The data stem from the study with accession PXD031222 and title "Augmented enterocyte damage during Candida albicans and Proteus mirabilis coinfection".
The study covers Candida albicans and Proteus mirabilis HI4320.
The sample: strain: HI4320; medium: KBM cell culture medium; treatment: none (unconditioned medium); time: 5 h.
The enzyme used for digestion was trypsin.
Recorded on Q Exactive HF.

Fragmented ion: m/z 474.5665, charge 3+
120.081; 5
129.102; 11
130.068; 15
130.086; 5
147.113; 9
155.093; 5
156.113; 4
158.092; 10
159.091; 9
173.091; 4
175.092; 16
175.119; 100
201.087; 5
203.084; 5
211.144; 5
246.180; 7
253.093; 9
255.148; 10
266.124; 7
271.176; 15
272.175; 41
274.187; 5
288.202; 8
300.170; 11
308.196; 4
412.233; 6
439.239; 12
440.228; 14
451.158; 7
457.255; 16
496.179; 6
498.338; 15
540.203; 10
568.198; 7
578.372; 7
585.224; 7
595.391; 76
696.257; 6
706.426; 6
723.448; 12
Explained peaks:
| m/z | ion |
|---|---|
| 158.092 | y1-NH3 |
| 173.091 | AE-CO internal |
| 175.092 | a2 |
| 175.119 | y1 |
| 201.087 | AE internal |
| 203.084 | b2 |
| 211.144 | PL internal |
| 253.093 | DH internal |
| 266.124 | HQ internal |
| 271.176 | y2-NH3 |
| 288.202 | y2 |
| 308.196 | PPL internal |
| 496.179 | DDHQ internal |
| 498.338 | y4 |
| 595.391 | y5 |
| 706.426 | y6-NH3 |
| 723.448 | y6 |
Putative peptide: MAEDDHQPPLIR (prob. 0.99)
Intensity explained: 57%
Cleavages seen: 6 of 11
Source protein: GTPase Der (der, B4EZS9)
Observed mass: 1420.678 Da